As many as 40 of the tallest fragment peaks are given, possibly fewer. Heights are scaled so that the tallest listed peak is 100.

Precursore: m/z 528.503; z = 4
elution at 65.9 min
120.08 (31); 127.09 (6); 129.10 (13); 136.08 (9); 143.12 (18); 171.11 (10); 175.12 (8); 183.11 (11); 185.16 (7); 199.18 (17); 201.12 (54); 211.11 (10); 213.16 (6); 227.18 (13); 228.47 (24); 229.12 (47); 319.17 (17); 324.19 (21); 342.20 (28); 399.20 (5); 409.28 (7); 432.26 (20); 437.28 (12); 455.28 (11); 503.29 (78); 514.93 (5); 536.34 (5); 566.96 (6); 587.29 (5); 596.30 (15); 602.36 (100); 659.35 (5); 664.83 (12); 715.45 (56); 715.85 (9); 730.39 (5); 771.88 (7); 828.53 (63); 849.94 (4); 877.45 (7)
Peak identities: y3 at 399.20, y5 at 659.35, y6 at 730.39, y7 at 877.45, b2 at 171.11, y1-H2O at 129.10, a2 at 143.12, imm(F) at 120.08, imm(Y) at 136.08
Candidate: VAMEDYKDNPAFAFLHDK
Posterior probability: 90%
Modified residues: none
Elemental formula: C96H139N23O29S
Bonds covered: 5 of 17
Protein: SURP and G-patch domain-containing protein 1 (SUGP1, Q8IWZ8)
Protein positions: 209-226
Protein's organism: Homo sapiens
Order not fixed by the main ion series: V1-A2, M3-A11, F14-L15, H16-K18
Likely also present: EVLLVALGSR, 2+, precursor 528.82. Ions: y1 at 175.12, b2 at 229.12, y3 at 319.17, b3 at 342.20, y4 at 432.26, b4 at 455.28, y5 at 503.29, y6 at 602.36, y8 at 828.53

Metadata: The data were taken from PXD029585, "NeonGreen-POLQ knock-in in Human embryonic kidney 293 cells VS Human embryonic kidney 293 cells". The sample derives from Homo sapiens. Sample details: strain: HEK-293T; material: nuclear extract; extract: mNeonGreen-Trap immunoprecipitation. Protein cleavage by trypsin. These are HCD spectra acquired on Orbitrap Exploris 480.